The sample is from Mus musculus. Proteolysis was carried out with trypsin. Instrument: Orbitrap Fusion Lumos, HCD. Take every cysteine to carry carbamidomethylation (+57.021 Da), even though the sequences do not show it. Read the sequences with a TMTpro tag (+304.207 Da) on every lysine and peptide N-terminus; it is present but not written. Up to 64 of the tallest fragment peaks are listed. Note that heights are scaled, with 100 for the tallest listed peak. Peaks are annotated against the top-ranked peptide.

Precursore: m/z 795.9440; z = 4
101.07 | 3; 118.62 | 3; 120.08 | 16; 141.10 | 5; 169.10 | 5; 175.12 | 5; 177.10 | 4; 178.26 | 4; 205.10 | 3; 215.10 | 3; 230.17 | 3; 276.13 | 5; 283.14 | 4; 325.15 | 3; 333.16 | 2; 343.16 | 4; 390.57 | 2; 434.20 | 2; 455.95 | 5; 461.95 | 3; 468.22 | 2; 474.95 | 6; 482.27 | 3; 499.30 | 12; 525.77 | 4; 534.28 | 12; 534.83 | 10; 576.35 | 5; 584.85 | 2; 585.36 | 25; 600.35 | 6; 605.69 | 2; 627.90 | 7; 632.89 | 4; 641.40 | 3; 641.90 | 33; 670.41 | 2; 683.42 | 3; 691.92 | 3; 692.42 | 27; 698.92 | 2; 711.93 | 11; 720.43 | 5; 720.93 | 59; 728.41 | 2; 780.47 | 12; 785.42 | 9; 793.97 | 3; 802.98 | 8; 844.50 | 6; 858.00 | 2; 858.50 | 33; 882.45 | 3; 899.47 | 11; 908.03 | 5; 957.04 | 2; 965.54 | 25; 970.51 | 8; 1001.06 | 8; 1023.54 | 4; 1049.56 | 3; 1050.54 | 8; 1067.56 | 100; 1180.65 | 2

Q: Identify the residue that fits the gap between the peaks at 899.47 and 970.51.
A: Gap 71.04: alanine (A), residue mass 71.04.

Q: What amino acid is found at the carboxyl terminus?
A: Arginine [R].

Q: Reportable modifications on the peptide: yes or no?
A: Nope.

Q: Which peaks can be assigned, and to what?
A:
* 101.07 = imm Q
* 120.08 = imm F
* 141.10 = internal-PA-CO
* 169.10 = internal-PA
* 175.12 = y1+
* 177.10 = internal-GF-CO
* 205.10 = internal-GF
* 215.10 = internal-VD
* 276.13 = internal-FQ
* 283.14 = internal-PAN
* 333.16 = internal-GFQ
* 343.16 = internal-QVD
* 434.20 = internal-TGFQ
* 468.22 = internal-PANGQ
* 482.27 = y4-NH3+
* 499.30 = y4+
* 525.77 = y10-NH3++
* 534.28 = y10++
* 534.83 = b4++
* 576.35 = b5-H2O++
* 585.36 = b5++
* 600.35 = y5+
* 632.89 = b6-H2O++
* 641.90 = b6++
* 683.42 = b7-H2O++
* 692.42 = b7++
* 711.93 = b8-H2O++
* 720.93 = b8++
* 728.41 = y6+
* 785.42 = y7+
* 858.50 = b10++
* 882.45 = y8-NH3+
* 899.47 = y8+
* 908.03 = b11++
* 957.04 = b12-NH3++
* 965.54 = b12++
* 970.51 = y9+
* 1001.06 = b13++
* 1049.56 = y10-H2O+
* 1050.54 = y10-NH3+
* 1067.56 = y10+
* 1180.65 = y11+

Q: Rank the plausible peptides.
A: TKTETITGFQVDAIPANGQTPVQR (confident)

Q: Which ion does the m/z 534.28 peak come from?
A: The signal at m/z 534.28 is annotated y10++: the last 10 residues (PANGQTPVQR), charge 2+.

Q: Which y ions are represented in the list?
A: y1, y4, y5, y6, y7, y8, y9, y10 and y11.

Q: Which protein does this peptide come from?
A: Fibronectin (Fn1, P11276), residues 1926 to 1949.

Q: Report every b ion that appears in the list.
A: b4, b5, b6, b7, b8, b10, b11, b12 and b13.